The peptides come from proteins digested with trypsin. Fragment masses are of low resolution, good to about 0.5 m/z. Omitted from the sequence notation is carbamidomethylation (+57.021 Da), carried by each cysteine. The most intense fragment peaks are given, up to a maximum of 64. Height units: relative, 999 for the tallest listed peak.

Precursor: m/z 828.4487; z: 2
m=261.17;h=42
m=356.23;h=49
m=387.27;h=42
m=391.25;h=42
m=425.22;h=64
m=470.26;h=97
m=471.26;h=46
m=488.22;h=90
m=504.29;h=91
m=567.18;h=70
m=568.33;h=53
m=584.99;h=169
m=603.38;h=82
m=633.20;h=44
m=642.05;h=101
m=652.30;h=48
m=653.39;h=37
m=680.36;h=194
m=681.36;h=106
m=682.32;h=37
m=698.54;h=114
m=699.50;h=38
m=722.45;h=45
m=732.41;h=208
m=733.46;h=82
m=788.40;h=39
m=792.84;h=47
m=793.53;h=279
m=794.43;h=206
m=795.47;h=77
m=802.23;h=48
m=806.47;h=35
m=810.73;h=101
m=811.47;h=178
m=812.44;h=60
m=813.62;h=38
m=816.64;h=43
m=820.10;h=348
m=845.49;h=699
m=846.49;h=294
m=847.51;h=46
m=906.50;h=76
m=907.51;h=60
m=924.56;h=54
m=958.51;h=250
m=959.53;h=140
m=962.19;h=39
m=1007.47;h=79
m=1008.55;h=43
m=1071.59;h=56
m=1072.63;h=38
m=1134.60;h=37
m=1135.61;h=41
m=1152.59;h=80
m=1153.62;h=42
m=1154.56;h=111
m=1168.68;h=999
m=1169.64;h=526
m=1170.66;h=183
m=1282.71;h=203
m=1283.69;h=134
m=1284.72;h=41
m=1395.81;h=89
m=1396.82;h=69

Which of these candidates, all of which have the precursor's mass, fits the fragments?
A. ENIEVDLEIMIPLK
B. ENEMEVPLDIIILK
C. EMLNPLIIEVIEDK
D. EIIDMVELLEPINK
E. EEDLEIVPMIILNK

C
In terms of matched b and y ions, the counts are 6 for A, 9 for B, 18 for C, 5 for D and 7 for E.

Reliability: 99%
Peak assignments: 391.25 -> y3, 504.29 -> y4, 603.38 -> y5, 732.41 -> y6, 845.49 -> y7, 958.51 -> y8, 1071.59 -> y9, 1168.68 -> y10, 584.99 -> y10^2, 1282.71 -> y11, 642.05 -> y11^2, 1395.81 -> y12, 261.17 -> b2, 488.22 -> b4, 811.47 -> b7, 924.56 -> b8, 1152.59 -> b10, 356.23 -> b3-H2O, 470.26 -> b4-H2O, 567.18 -> b5-H2O, 680.36 -> b6-H2O, 793.53 -> b7-H2O, 906.50 -> b8-H2O, 1134.60 -> b10-H2O, 1135.61 -> b10-NH3, 698.54 -> y12^2 or b6, 733.46 -> y6 M+1, 812.44 -> b7 M+1, 846.49 -> y7 M+1, 959.53 -> y8 M+1, 1072.63 -> y9 M+1, 1153.62 -> b10 M+1, 1169.64 -> y10 M+1, 1283.69 -> y11 M+1, 1396.82 -> y12 M+1